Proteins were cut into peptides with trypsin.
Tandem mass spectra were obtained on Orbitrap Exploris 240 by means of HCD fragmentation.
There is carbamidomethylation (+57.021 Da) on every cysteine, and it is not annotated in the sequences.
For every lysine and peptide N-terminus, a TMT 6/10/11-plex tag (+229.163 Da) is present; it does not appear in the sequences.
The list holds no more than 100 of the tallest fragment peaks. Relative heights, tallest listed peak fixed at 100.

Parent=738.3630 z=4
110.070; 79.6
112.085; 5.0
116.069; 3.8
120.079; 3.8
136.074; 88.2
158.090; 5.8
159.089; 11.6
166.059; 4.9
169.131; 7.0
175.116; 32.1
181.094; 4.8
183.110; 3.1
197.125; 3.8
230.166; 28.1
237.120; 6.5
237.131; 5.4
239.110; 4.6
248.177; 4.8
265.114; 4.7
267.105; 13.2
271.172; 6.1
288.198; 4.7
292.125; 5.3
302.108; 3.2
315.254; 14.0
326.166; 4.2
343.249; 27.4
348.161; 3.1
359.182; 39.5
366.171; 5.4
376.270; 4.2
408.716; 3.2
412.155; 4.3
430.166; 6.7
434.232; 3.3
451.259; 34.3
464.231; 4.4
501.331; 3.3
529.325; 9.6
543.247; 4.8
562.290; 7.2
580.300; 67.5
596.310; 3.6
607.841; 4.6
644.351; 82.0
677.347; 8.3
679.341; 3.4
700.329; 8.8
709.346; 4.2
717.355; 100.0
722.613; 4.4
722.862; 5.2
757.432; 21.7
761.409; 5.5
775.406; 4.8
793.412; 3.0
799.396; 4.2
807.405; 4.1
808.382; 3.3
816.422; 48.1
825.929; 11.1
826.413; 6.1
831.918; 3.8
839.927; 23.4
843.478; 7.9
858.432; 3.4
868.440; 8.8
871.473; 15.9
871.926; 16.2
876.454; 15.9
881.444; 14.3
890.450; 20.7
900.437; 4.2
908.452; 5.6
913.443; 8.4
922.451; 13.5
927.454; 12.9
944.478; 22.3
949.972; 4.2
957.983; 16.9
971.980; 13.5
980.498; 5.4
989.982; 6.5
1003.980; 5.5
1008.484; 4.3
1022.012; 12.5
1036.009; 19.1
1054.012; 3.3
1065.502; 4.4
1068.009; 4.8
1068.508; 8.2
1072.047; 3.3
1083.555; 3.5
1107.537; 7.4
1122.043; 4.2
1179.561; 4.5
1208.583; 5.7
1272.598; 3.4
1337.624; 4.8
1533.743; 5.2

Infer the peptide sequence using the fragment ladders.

The precursor ion (m/z 738.3630, charge 4+) has a neutral mass of 2949.423 Da.

y series, read from the C-terminus, starting from water plus a proton (19.018):
y1 175.116: +156.098 = R
y2 288.198: +113.082 = L/I
y3 451.259: +163.061 = Y
y4 580.300: +129.041 = E
y5 717.355: +137.055 = H
y6 816.422: +99.067 = V
y7 944.478: +128.056 = Q
y8 1107.537: +163.059 = Y
y9 1208.583: +101.046 = T
y10 1337.624: +129.041 = E
y12 1533.743: +196.119 = possibly P + V
Subtracting the last y ion from MH+: 1416.69 = residues not identified by this step

With a proton (1.007) as the starting point, the b ladder from the N-terminus reads:
b1 343.249: +342.242 = L/I with the terminal +229.16
b2 529.325: +186.076 = W
b3 644.351: +115.026 = D
b4 757.432: +113.081 = L/I
b5 871.473: +114.041 = N

Between the cleavages of b 871.473 and y 1533.743, by the precursor mass: 546.22 = residues not identified by this step

Together the steps give LWDLN<gap 546.22><gap 196.119>ETYQVHEYLR, with each open stretch written as its mass. Read L as L or I.

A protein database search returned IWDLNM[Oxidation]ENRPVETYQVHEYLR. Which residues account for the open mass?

- M[Oxidation]ENR: calculated 546.222, observed 546.22
- PV: calculated 196.121, observed 196.119
Whole peptide: calculated 2949.465 Da, measured 2949.423.

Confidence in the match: firm, 99%
Ions assigned: Imm-H at 110.070, Imm-R-NH3 at 112.085, Imm-Y at 136.074, y1-NH3 at 158.090, Imm-W at 159.089, PV-CO internal at 169.131, y1 at 175.116, PV internal at 197.125, intact tag at 230.166, TY-CO internal at 237.120, VH internal at 237.131, HE-CO internal at 239.110, TY internal at 265.114, HE internal at 267.105, y2-NH3 at 271.172, y2 at 288.198, YQ internal at 292.125, WD internal at 302.108, a1 at 315.254, PVE internal at 326.166, b1 at 343.249, VHE-H2O internal at 348.161, y5^2 at 359.182, VHE internal at 366.171, y6^2 at 408.716, HEY-H2O internal at 412.155, HEY internal at 430.166, y3-NH3 at 434.232, y3 at 451.259, y7-NH3^2 at 464.231, a2 at 501.331, b2 at 529.325, HEYL internal at 543.247, y4-H2O at 562.290, y4 at 580.300, b3 at 644.351, y5-NH3 at 700.329, b9^2 at 709.346, y5 at 717.355, b4 at 757.432, y6-NH3 at 799.396, b11^2 at 807.405, y6 at 816.422, a5 at 843.478, b5 at 871.473, b12^2 at 871.926, b13-H2O^2 at 913.443, b13^2 at 922.451, y7-NH3 at 927.454, y7 at 944.478, b14^2 at 1003.980, b15^2 at 1068.009, b15^2 M+1 at 1068.508, b7-CH4SO at 1083.555, y8 at 1107.537, y9 at 1208.583, y10 at 1337.624, y12 at 1533.743